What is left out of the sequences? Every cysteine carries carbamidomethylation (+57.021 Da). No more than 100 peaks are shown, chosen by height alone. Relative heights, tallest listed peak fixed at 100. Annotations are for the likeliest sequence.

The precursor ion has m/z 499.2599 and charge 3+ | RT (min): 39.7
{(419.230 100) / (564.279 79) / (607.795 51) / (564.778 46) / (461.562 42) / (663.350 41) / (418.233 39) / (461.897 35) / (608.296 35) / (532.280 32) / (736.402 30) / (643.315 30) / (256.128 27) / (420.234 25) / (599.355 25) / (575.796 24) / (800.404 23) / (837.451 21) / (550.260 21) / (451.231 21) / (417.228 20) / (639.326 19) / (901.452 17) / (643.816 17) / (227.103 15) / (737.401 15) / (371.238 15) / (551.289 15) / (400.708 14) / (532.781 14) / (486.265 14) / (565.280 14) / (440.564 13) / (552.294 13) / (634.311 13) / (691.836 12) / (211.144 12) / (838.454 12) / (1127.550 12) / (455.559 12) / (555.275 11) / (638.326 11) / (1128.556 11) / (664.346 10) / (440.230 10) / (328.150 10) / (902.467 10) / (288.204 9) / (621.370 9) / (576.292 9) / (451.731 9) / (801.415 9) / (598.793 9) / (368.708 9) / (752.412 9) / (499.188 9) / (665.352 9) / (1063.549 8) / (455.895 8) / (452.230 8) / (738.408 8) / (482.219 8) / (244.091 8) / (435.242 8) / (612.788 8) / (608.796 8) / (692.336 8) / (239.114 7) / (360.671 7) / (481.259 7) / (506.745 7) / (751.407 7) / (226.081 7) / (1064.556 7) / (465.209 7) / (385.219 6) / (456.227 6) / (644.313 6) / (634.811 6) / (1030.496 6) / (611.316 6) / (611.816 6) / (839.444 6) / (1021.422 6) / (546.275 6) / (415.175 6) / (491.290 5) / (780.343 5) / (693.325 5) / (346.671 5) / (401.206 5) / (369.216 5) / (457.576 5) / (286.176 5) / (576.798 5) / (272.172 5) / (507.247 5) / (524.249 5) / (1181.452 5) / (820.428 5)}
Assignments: 288.204 [y2 +LR], 435.242 [y3 +M(+15.99)], 550.260 [y4 +D], 663.350 [y5 +L], 800.404 [y6 +H], 400.708 [y6++], 901.452 [y7 +T], 451.231 [y7++], 1030.496 [y8 +E], 1127.550 [y9 +P], 564.279 [y9++], 607.795 [y10++ +S], 643.315 [y11++ +A], 691.836 [y12++ +P], 461.562 [y12+++], 211.144 [b2 +LP], 369.216 [b4 +AS], 371.238 [y3-CH4SO], 417.228 [y3-H2O], 486.265 [y4-CH4SO], 368.708 [y6-CH4SO++], 419.230 [y7-CH4SO++], 506.745 [y8-H2O++], 1063.549 [y9-CH4SO], 532.280 [y9-CH4SO++], 555.275 [y9-H2O++], 575.796 [y10-CH4SO++], 598.793 [y10-H2O++], 611.316 [y11-CH4SO++], 634.311 [y11-H2O++], 256.128 [PAS internal], 328.150 [PET internal], 465.209 [PETH internal], 693.325 [PETHLD internal], 401.206 [y6++ 13C], 451.731 [y7++ 13C], 452.230 [y7++ 13C2], 461.897 [y12+++ 13C], 507.247 [y8-H2O++ 13C], 532.781 [y9-CH4SO++ 13C], 564.778 [y9++ 13C], 565.280 [y9++ 13C2], 608.296 [y10++ 13C], 608.796 [y10++ 13C2], 611.816 [y11-CH4SO++ 13C], 634.811 [y11-H2O++ 13C], 643.816 [y11++ 13C], 644.313 [y11++ 13C2], 692.336 [y12++ 13C], 1064.556 [y9-CH4SO 13C], 1128.556 [y9 13C]
Sequences that fit:
- LPASPETHLDM(+15.99)LR 0.99
Molecular formula: C64H106N18O21S
Explained intensity: 65%
Protein match: Receptor tyrosine-protein kinase erbB-2 (ERBB2, P04626)
Position in protein: 35-47
Organism: Homo sapiens
Neutral mass: 1494.758 Da
Order taken from the database: L12-R13

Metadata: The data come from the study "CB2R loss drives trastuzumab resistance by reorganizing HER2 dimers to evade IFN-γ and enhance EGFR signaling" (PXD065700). Biological source: Homo sapiens. HEK293T cells stably expressing HER2, HA-tagged CB2R, or both, and wild-type cells, were used in co-immunoprecipitation proteomics to find proteins that interact with each receptor alone or with the HER2-CB2R heterodimer. The work belongs to a study of how CB2R loss drives trastuzumab resistance in HER2+ breast cancer. Sample conditions: strain: HEK293T; material: cells; genotype: HER2 overexpression. The protease here was trypsin. Which instrument and fragmentation? Q Exactive and HCD.